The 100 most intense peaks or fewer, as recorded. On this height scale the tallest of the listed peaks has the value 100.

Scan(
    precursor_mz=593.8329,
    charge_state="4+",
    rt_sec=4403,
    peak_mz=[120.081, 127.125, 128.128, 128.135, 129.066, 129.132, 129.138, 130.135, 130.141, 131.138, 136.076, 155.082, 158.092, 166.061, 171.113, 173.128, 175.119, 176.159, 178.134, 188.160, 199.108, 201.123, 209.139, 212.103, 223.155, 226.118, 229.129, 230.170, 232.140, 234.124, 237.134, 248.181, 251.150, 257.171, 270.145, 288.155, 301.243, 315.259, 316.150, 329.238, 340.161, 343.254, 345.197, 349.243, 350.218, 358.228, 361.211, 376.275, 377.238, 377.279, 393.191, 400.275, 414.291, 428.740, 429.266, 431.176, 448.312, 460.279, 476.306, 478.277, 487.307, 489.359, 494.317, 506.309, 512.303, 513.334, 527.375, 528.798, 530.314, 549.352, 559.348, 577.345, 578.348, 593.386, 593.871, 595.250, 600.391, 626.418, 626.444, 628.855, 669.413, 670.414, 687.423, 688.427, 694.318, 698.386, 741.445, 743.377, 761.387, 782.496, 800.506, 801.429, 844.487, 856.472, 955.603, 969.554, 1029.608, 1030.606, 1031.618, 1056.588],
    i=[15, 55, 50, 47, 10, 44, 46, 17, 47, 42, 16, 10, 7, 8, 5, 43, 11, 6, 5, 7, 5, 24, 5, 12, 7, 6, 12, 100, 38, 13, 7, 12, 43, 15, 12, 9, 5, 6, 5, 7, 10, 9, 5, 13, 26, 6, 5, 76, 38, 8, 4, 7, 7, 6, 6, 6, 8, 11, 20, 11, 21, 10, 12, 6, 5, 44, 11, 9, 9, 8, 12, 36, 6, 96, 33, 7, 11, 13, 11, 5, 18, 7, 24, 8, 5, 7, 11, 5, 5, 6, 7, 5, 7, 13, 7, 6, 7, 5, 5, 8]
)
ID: LHVVGAPGGQSLSLSLDDLHK[TMT6plex]
Confidence: 0.99
Also possible: none
Mods: a TMT 6/10/11-plex tag on K21 | Monoisotopic mass: 2371.3062 Da | Mass error: -1.6 ppm | Bond coverage: 12 of 20 | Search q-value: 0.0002 | From protein: Sulfite oxidase, mitochondrial (Suox, Q8R086) | Residues: 233-253 | Taxon: Mus musculus
What each peak is: 127.125 (reporter) | 128.128 (reporter) | 128.135 (reporter) | 129.132 (reporter) | 129.138 (reporter) | 130.135 (reporter) | 130.141 (reporter) | 131.138 (reporter) | 212.103 (internal-PGG) | 223.155 (a2) | 226.118 (internal-GAP) | 230.170 (whole tag) | 251.150 (b2) | 257.171 (y2²⁺) | 270.145 (internal-SLS-H2O) | 288.155 (internal-SLS) | 316.150 (internal-SLD) | 340.161 (internal-PGGQ) | 350.218 (b3) | 376.275 (y1) | 377.279 (y1 iso1) | 428.740 (y5²⁺) | 431.176 (internal-SLDD) | 506.309 (b5) | 513.334 (y2) | 528.798 (y7²⁺) | 549.352 (a6) | 577.345 (b6) | 578.348 (b6 iso1) | 626.418 (y3) | 628.855 (y9²⁺) | 741.445 (y4) | 856.472 (y5) | 969.554 (y6) | 1056.588 (y7)

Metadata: The sample is from Mus musculus. Sample conditions: material: liver. The peptides come from proteins digested with trypsin. Spectra were acquired on Q Exactive HF.